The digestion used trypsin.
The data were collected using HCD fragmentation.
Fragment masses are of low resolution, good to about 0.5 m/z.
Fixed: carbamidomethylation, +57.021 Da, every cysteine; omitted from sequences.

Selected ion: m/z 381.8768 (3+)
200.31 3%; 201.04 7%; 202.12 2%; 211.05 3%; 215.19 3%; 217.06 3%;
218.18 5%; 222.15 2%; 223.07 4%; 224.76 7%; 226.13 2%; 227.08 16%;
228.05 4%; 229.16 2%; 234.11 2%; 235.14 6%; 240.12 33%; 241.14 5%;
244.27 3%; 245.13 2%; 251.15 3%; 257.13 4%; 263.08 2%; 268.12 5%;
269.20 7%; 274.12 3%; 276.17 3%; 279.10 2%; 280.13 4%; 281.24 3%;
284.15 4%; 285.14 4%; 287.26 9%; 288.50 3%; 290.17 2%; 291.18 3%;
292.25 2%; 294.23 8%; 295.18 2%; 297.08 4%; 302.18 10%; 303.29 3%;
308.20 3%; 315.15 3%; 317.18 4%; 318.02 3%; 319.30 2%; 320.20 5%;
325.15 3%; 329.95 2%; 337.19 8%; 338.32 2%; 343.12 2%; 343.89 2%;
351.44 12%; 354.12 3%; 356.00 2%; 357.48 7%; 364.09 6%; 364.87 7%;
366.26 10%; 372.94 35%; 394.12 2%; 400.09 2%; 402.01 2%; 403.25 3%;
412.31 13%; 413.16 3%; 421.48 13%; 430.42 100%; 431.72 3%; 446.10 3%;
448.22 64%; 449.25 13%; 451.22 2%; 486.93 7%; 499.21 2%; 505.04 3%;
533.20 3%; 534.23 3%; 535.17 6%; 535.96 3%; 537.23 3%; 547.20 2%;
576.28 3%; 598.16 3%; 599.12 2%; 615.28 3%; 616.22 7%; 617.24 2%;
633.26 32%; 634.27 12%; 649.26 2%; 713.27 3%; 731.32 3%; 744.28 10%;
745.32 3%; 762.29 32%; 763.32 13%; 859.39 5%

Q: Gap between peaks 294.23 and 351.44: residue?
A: Observed 57.21, residue mass 57.02, matched to glycine (G).

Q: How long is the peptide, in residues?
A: Residue count: 11.

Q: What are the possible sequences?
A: GNLPEGKPGFK
Estimated confidence: very high
Alternative assignments: none close

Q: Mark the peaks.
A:
mz,ion
430.42,y(8) 2+
448.22,y(4)
633.26,y(6)
762.29,y(7)
449.25,y(4) isotope
763.32,y(7) isotope
421.48,y(8)-H2O 2+
351.44,y(3)
634.27,y(6) isotope
744.28,y(7)-H2O
287.26,y(8) 3+
294.23,y(2)
859.39,y(8)
745.32,y(7)-H2O isotope
576.28,y(5)

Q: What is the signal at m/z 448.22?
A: The ion y(4) accounts for m/z 448.22: the last 4 residues (PGFK), charge 1+.